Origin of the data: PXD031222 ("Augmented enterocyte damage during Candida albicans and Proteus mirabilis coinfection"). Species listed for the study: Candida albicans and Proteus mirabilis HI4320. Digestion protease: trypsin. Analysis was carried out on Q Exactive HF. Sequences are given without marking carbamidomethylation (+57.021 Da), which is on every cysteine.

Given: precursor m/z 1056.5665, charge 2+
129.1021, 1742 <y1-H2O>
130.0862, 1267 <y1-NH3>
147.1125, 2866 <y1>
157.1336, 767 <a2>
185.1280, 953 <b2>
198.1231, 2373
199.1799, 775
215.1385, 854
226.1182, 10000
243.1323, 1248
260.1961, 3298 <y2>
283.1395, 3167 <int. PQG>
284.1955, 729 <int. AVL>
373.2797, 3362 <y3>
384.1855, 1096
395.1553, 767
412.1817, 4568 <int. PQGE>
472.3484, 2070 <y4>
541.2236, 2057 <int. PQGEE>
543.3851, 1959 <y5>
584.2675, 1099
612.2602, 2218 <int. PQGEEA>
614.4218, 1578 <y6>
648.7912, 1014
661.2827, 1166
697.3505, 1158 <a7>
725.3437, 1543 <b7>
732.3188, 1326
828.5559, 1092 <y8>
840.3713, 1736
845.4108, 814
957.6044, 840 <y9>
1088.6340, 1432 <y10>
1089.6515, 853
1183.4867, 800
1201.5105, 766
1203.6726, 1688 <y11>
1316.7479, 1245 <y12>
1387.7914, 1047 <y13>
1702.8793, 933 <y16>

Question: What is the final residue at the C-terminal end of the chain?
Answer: Lysine, K.

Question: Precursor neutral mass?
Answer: 2111.118 Da, from (m/z − 1.00728) × 2.

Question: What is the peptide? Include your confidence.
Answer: LAPQGEEALDMETLAAVLLK - 0.99

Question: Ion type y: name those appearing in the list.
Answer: y1, y2, y3, y4, y5, y6, y8, y9, y10, y11, y12, y13 and y16.

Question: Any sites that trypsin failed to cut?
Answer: Zero.

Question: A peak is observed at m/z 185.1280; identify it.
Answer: m/z 185.1280 is assigned as b2, that is, the first 2 residues (LA), charge 1+.